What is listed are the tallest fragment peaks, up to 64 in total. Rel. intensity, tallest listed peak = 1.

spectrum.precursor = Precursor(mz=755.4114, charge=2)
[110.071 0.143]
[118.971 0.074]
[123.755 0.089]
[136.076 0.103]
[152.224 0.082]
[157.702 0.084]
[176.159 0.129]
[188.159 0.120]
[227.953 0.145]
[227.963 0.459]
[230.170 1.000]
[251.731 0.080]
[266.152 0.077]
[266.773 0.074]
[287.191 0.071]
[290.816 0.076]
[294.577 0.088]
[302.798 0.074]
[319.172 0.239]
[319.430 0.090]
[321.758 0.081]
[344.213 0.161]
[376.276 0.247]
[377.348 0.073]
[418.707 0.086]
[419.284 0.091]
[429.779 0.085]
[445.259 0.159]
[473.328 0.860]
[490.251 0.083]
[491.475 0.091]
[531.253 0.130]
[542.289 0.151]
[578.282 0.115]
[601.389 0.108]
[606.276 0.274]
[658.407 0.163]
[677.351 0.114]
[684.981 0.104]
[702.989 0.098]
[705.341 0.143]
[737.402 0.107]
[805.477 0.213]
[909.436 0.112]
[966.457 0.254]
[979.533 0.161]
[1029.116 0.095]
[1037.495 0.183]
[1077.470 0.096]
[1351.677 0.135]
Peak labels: 376.276 = y1 +K(tmt); 473.328 = y2 +P; 601.389 = y4 +GA; 658.407 = y5 +G; 805.477 = y6 +F; 606.276 = b3 +(tmt)-N(deam)TC(cam); 705.341 = b4 +V; 909.436 = b6 +FG; 966.457 = b7 +G; 1037.495 = b8 +A; 578.282 = a3; 677.351 = a4; 230.170 = intact tag
Rank 1: (tmt)-N(deam)TC(cam)VFGGAPK(tmt) [30%]
Measured neutral mass: 1508.808 Da

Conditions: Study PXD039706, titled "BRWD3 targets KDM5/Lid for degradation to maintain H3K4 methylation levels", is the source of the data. This one is from Drosophila melanogaster. The sample: material: embryos; time: 18-24 h after egg laying; extract: anti-HA immunoprecipitation; mixed conditions: BRWD3-HA IP and Oregon-R control IP, 3 replicates each. Digestion was done with trypsin. Instrument: Orbitrap Fusion, HCD.